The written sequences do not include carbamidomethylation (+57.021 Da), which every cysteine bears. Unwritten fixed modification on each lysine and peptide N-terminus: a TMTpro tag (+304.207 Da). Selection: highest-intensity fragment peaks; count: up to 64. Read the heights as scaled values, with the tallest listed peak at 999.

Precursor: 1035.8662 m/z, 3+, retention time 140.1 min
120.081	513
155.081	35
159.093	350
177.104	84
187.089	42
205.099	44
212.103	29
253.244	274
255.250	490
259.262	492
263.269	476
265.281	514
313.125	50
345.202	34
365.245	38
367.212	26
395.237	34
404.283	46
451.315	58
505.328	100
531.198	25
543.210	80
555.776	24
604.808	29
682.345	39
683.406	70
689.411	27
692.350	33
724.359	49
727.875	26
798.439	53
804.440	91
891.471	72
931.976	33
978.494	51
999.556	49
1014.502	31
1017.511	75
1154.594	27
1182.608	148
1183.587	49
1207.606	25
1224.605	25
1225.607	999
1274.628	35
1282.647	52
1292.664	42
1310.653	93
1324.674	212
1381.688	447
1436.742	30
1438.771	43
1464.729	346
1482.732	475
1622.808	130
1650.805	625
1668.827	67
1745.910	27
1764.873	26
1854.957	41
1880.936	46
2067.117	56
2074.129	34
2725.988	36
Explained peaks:
| m/z | ion |
|---|---|
| 451.315 | y_1 +K |
| 683.406 | y_3 +MT |
| 798.439 | y_4 +D |
| 1014.502 | y_6 +SE |
| 1225.607 | y_8 +PN |
| 1324.674 | y_9 +V |
| 404.283 | b_1 +V |
| 505.328 | b_2 +T |
| 689.411 | b_4 +PS |
| 804.440 | b_5 +D |
| 891.471 | b_6 +S |
| 978.494 | b_7 +S |
| 1182.608 | b_9 +GF |
| 1310.653 | b_10 +Q |
| 1381.688 | b_11 +A |
| 1482.732 | b_12 +T |
| 1668.827 | b_13 +W |
| 1880.936 | b_15 +IV |
| 555.776 | y_7-H2O(2+) |
| 1207.606 | y_8-H2O |
| 1017.511 | b_8-H2O |
| 1292.664 | b_10-H2O |
| 1464.729 | b_12-H2O |
| 1650.805 | b_13-H2O |
| 1764.873 | b_14-NH3 |
| 1154.594 | a_9 |
| 212.103 | internal-PN |
| 120.081 | imm F |
| 159.093 | imm W |
Interpretation: VTPSDSSGFQATWIVPNSEDMTK 99%
Molecular formula: C124[13C]14H215N29[15N]4O45S
Theoretical neutral mass: 3104.5622 Da
Precursor error: +4.7 ppm
Precursor neutral mass: 3104.577 Da

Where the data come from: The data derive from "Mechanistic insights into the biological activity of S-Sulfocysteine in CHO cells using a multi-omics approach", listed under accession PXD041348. Sampled organism(s): Cricetulus griseus. Conditions of this sample: run type: fraction series; strain: CHO-K1 GS; material: cells; extract: tryptic peptides, high pH reversed-phase fraction; fraction: fraction 3. Proteins were subjected to digestion with trypsin. Source instrument: timsTOF Pro.